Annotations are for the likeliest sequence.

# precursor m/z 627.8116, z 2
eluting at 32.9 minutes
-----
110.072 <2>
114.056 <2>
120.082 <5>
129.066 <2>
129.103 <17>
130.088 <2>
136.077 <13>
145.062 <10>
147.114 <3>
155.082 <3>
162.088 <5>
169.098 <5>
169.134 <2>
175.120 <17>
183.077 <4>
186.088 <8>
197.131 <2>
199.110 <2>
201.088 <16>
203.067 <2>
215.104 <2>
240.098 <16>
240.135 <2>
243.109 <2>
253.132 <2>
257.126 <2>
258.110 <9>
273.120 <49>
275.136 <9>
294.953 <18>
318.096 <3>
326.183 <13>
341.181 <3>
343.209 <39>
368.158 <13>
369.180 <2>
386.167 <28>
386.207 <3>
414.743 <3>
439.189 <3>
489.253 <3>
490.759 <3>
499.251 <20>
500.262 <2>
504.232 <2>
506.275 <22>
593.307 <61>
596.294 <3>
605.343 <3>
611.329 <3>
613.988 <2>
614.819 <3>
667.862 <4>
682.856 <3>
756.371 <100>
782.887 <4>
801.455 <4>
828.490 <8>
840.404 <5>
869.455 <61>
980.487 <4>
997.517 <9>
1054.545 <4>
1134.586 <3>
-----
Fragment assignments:
* 175.120 = y1 +R
* 343.209 = y3 +PA
* 506.275 = y4 +Y
* 593.307 = y5 +S
* 756.371 = y6 +Y
* 869.455 = y7 +L
* 997.517 = y8 +Q
* 1054.545 = y9 +G
* 114.056 = b1 +(+42.01)-A
* 201.088 = b2 +S
* 258.110 = b3 +G
* 386.167 = b4 +Q
* 499.251 = b5 +L
* 326.183 = y3-NH3
* 980.487 = y8-NH3
* 183.077 = b2-H2O
* 240.098 = b3-H2O
* 368.158 = b4-H2O
* 145.062 = internal SG
* 169.098 = internal PA
* 186.088 = internal GQ
* 273.120 = internal SGQ
* 386.207 = internal SGQL
* 136.077 = imm. Y
Likeliest peptide: (+42.01)-ASGQLYSYPAR, probability 0.99
Formula: C56H83N15O18
Error: +3.7 ppm
Share of listed intensity explained: 77%
Organism: Homo sapiens
Order taken from the database: P9-A10

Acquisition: Sample species: Homo sapiens. Frag. method: HCD.